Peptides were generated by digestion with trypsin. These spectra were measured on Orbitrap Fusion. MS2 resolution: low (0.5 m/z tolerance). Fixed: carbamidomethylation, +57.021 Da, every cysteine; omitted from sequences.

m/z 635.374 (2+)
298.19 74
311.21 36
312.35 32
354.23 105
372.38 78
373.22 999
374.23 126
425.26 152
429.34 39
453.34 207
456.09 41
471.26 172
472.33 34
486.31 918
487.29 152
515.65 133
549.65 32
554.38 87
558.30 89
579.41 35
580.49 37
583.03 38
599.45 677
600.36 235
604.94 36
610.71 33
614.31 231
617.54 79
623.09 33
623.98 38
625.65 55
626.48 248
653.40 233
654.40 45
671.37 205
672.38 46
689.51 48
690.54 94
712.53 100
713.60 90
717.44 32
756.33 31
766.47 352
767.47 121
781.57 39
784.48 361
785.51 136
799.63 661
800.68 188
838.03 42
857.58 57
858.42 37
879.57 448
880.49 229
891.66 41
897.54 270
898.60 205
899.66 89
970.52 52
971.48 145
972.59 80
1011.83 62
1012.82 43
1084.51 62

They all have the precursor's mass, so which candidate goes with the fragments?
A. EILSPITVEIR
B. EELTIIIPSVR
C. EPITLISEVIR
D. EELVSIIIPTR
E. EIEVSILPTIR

Answer: D

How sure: 0.99
Interpreted peaks: 373.22: y3, 486.31: y4, 599.45: y5, 799.63: y7, 879.57: b8-18, 784.48: b7, 766.47: b7-18, 897.54: b8, 626.48: precursor-18^2, 600.36: y5 M+1, 653.40: b6-18, 880.49: b8-18 M+1, 453.34: b4-18, 898.60: y8, 671.37: b6, 800.68: y7 M+1, 471.26: b4, 487.29: y4 M+1, 785.51: b7 M+1, 374.23: y3 M+1, 767.47: b7-18 M+1, 354.23: b3-18, 712.53: y6, 899.66: y8 M+1, 558.30: b5, 672.38: b6 M+1, 654.40: b6-18 M+1, 781.57: y7-18, 472.33: b4 M+1